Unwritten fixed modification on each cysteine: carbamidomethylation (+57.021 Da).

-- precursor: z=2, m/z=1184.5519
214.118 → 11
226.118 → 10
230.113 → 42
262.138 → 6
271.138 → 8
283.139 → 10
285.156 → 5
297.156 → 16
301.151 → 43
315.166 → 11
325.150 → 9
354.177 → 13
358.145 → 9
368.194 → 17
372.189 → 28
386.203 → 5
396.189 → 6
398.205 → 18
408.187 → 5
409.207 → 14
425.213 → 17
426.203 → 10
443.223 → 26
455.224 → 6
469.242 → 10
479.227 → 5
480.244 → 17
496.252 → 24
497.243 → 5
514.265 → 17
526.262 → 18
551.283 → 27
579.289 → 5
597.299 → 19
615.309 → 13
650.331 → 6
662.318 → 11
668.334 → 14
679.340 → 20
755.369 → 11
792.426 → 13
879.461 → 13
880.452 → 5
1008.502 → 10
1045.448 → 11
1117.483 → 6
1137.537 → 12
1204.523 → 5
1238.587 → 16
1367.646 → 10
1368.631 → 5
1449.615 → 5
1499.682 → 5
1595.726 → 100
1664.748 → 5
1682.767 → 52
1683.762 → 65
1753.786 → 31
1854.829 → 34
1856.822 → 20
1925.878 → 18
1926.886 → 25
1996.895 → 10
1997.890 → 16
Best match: TQAAAATASPMETEESLQAAFDK (confidence 99%)
Precursor error: -0.3 ppm
Cleavages seen: 19 of 22
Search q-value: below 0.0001
Source protein: Cytochrome-c oxidase fixP chain (fixP, Q6MK03)
Residues: 65-87
Neutral mass: 2367.089 Da
Residues the ladder does not order: T1-Q2, P10-M11, D22-K23
Fragment ions: 214.118 = internal AAA, 230.113 = b2, 262.138 = y2, 271.138 = internal QAA, 283.139 = b3-H2O, 285.156 = internal AAAA, 301.151 = b3, 315.166 = internal AAAT, 354.177 = b4-H2O, 358.145 = internal PME, 372.189 = b4, 409.207 = y3, 425.213 = b5-H2O, 426.203 = b5-NH3, 443.223 = b5, 480.244 = y4, 496.252 = b6-H2O, 497.243 = b6-NH3, 514.265 = b6, 551.283 = y5, 597.299 = b7-H2O, 615.309 = b7, 662.318 = y6-NH3, 668.334 = b8-H2O, 679.340 = y6, 755.369 = b9-H2O, 792.426 = y7, 879.461 = y8, 1008.502 = y9, 1137.537 = y10, 1238.587 = y11, 1367.646 = y12, 1595.726 = y14, 1664.748 = y15-H2O, 1682.767 = y15, 1683.762 = y15 isotope, 1753.786 = y16, 1854.829 = y17, 1925.878 = y18, 1926.886 = y18 isotope, 1996.895 = y19, 1997.890 = y19 isotope

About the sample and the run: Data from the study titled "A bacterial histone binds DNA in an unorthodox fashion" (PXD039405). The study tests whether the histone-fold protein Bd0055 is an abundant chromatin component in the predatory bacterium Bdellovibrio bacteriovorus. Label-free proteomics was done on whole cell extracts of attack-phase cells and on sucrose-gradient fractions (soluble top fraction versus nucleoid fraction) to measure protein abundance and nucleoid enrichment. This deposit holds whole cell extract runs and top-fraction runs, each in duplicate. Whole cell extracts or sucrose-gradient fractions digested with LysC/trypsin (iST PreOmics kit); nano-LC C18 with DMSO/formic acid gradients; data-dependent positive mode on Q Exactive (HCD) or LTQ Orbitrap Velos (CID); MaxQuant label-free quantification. Experimental condition: organism: Bdellovibrio bacteriovorus; material: cells; extract: whole cell extract; method: Q Exactive, HCD, 120 min gradient. Proteins were cut into peptides with trypsin. Fragmentation = HCD.